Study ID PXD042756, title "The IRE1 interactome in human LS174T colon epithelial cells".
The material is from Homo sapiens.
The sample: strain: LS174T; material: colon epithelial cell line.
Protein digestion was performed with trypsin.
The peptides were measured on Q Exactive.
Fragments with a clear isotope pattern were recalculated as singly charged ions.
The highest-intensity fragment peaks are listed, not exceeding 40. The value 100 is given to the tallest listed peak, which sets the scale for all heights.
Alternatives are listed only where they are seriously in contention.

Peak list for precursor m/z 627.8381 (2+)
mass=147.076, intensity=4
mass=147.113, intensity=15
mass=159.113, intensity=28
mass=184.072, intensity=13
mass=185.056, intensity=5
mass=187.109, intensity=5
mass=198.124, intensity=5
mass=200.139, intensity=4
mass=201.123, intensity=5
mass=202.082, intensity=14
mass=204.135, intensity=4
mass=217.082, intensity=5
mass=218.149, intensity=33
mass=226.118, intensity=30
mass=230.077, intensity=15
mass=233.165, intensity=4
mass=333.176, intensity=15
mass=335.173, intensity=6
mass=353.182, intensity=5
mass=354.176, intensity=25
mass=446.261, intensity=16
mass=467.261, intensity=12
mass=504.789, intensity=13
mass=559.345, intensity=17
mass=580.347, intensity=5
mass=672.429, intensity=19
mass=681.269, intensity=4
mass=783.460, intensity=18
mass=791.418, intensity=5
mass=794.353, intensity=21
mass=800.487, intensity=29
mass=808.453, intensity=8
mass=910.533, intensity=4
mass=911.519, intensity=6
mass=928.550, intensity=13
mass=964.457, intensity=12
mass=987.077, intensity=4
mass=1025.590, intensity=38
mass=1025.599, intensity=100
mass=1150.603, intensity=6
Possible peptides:
1. NDPQQLLLDAK	0.99
PTMs: none | Molecular formula: C54H91N15O19 | Calculated monoisotopic mass: 1253.6616 Da | Error: +0.1 ppm | Intensity explained: 70% | Backbone bonds with an ion: 9 of 10 | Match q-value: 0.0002 | Protein's organism: Homo sapiens | Observed mass: 1253.662 Da | Residues whose order the peaks leave open: N1-D2
Fragment annotation: y_1 147.113, y_2 218.149, y_3 333.176, y_4 446.261, y_5 559.345, y_6 672.429, y_7 800.487, y_8 928.550, y_9 1025.599, b_2 230.077, y_2-H2O 200.139, y_2-NH3 201.123, y_7-NH3 783.460, y_8-H2O 910.533, y_8-NH3 911.519, y_9-NH3++ 504.789, a_2 202.082, internal PQ-CO 198.124, internal PQ 226.118, internal PQQ 354.176, internal PQQL 467.261, internal PQQLL 580.347